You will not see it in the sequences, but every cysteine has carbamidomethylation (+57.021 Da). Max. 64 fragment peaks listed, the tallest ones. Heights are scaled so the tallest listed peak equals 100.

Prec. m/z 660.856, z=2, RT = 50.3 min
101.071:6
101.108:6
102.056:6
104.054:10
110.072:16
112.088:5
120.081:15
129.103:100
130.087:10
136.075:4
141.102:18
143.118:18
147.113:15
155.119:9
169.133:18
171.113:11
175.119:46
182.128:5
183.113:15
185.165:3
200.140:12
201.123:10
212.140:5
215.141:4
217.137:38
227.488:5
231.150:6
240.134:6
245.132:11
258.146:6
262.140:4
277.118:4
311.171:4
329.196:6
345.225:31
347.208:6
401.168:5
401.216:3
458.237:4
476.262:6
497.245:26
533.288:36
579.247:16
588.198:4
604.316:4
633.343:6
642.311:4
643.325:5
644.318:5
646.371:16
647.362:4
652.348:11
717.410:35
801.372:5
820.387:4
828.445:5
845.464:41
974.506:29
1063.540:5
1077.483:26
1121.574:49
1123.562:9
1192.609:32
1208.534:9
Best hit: KAFEQAIGMVAR
Est. probability: 0.99
Alternative assignments: none in contention
Modifications: none
Calculated mass: 1319.7020 Da
Backbone bonds with an ion: 9 of 11
Protein's organism: Paracoccus denitrificans
Observed mass: 1319.697 Da
Explained peaks: 175.119: y1 | 345.225: y3 | 476.262: y4 | 533.288: y5 | 646.371: y6 | 717.410: y7 | 974.506: y9 | 1121.574: y10 | 1192.609: y11 | 200.140: b2 | 347.208: b3 | 604.316: b5 | 845.464: b8 | 828.445: y8-NH3 | 182.128: b2-H2O | 183.113: b2-NH3 | 329.196: b3-H2O | 458.237: b4-H2O | 101.108: a1 | 652.348: precursor-NH3++ | 143.118: internal IG-CO | 171.113: internal IG | 277.118: internal FE | 101.071: imm. Q | 102.056: imm. E | 104.054: imm. M | 112.088: imm. R-NH3 | 120.081: imm. F

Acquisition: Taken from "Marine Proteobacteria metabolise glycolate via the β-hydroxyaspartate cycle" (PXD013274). The biological source of the sample is Paracoccus denitrificans PD1222. The study asks how marine Proteobacteria assimilate glyoxylate derived from glycolate, and proposes the β-hydroxyaspartate cycle. The proteome of Paracoccus denitrificans grown on glycolate was compared with growth on succinate, with four replicate cultures per carbon source. Conditions of this sample: strain: PD1222; material: cells; time: mid-exponential phase; extract: SDS lysate, tryptic peptides (SP3). Proteins were subjected to digestion with trypsin. Instrument | Q Exactive.